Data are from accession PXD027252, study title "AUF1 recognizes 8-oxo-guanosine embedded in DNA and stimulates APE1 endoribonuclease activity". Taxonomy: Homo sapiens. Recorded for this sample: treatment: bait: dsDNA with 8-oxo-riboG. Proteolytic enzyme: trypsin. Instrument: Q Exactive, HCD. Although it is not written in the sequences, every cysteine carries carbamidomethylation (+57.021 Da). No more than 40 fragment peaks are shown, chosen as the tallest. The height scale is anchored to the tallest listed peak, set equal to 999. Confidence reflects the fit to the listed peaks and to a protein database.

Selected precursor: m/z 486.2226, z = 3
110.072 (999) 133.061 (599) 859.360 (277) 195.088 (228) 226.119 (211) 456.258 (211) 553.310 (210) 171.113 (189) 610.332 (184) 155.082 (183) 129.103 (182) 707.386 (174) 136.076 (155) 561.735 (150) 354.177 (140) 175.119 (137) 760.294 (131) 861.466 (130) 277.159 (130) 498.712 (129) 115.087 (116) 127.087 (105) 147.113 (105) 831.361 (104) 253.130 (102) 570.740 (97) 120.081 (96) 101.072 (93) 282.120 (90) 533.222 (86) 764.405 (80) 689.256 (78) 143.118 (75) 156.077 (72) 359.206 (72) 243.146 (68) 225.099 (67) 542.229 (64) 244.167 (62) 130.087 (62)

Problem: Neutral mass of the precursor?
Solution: It comes to 1455.646 Da, via (m/z − 1.00728) × 3.

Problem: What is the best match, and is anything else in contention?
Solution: {"HGSYEDAVHSGALN": "very strong"}

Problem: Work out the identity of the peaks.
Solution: Imm-H = 110.072; y1+ = 133.061; Imm-Y = 136.076; internal AV-CO = 143.118; internal AV = 171.113; b2+ = 195.088; internal HS = 225.099; b3+ = 282.120; b9++ = 498.712; b10-H2O++ = 533.222; b10++ = 542.229; b11-H2O++ = 561.735; b11++ = 570.740; b6+ = 689.256; b7+ = 760.294; a8+ = 831.361; b8+ = 859.360

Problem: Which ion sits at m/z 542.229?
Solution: The peak at m/z 542.229 is the ion b10++, which here means the first 10 residues (HGSYEDAVHS), charge 2+.

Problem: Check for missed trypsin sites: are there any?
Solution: The peptide contains none.